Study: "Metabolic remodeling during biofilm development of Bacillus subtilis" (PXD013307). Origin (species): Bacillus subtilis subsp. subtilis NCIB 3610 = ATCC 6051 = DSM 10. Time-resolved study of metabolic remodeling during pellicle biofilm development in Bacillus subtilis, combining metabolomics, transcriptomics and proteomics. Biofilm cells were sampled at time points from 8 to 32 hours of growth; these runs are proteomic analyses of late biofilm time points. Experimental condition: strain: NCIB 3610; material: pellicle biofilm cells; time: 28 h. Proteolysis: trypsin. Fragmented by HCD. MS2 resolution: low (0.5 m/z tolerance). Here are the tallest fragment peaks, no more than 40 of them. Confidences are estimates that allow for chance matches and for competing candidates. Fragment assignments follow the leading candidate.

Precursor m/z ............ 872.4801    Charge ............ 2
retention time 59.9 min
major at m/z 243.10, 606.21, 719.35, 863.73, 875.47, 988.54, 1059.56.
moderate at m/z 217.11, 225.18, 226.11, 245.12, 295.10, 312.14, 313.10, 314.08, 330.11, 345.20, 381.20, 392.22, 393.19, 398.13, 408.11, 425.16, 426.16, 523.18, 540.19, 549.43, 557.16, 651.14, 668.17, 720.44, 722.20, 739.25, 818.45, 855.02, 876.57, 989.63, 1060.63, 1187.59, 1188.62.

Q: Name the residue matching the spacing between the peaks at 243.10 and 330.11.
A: The residue matching the gap of 87.01 is serine (S), residue mass 87.03.

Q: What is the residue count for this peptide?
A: It has 17 residues.

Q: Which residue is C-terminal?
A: It is arginine (R).

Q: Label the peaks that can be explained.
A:
b2-H2O+	225.18
b2-NH3+	226.11
b2+	243.10
b3-H2O+	312.14
b3-NH3+	313.10
b3+	330.11
y3+	345.20
b4-H2O+	425.16
b4-NH3+	426.16
b5-NH3+	540.19
b5+	557.16
y6+	606.21
b6-NH3+	668.17
y7+	719.35
y7+ M+1	720.44
b7-NH3+	739.25
y8+	818.45
precursor-H2O++	863.73
y9+	875.47
y9+ M+1	876.57
y10+	988.54
y10+ M+1	989.63
y11+	1059.56
y11+ M+1	1060.63
y12+	1187.59
y12+ M+1	1188.62

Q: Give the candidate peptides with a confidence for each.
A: QNSLNQALGVLGGFGLR, probability 99%

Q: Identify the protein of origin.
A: Phage integrase (zpaO, S5DPV4), residues 384 to 400.

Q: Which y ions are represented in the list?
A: y3, y6, y7, y8, y9, y10, y11 and y12.